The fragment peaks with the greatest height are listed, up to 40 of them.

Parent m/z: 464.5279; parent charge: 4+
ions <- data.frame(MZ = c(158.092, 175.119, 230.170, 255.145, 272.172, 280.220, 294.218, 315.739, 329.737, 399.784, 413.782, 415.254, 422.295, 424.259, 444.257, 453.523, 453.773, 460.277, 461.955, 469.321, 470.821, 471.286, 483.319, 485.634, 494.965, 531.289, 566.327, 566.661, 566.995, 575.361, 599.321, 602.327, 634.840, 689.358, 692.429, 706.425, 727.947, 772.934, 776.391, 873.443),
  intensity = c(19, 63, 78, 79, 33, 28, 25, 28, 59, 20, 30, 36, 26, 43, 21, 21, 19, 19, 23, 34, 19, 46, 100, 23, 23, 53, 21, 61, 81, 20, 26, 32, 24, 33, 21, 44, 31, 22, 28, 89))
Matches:
  [TMT6plex]-K[TMT6plex]APARPSSASATPR (confident, 99%)
PTMs: a TMT 6/10/11-plex tag on the N-terminus and a TMT 6/10/11-plex tag on K1; Calculated mass: 1854.0841 Da; Precursor error: -0.9 ppm; Intensity explained: 63%; Bonds covered: 12 of 13; Protein: Microtubule-associated protein 1S (Map1s, Q8C052); Residues: 779-792; Protein's organism: Mus musculus
Ions assigned: 158.09 is y1-NH3+, 175.12 is y1+, 230.17 is whole tag, 255.15 is y2-NH3+, 272.17 is y2+, 294.22 is b1++, 329.74 is b2++, 413.78 is b4++, 444.26 is y4+, 460.28 is parent-NH3++++, 471.29 is b10+++, 483.32 is b5-NH3++, 494.97 is b11+++, 531.29 is y5+, 575.36 is b7-NH3++, 599.32 is y12++, 602.33 is y6+, 634.84 is y13++, 689.36 is y7+, 706.43 is b10++, 776.39 is y8+, 873.44 is y9+

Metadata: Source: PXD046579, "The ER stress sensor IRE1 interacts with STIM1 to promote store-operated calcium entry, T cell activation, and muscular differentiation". This sample is of Mus musculus origin. Experimental condition: strain: mouse embryonic fibroblasts; material: cells; medium: 25 mM glucose medium; extract: Fe-NTA phosphopeptide enrichment; mixed genotypes: IRE1 knockout and IRE1 knockout with IRE1-HA re-expression. The protease used was trypsin. Precursors were fragmented using HCD; instrument: Orbitrap Fusion Lumos.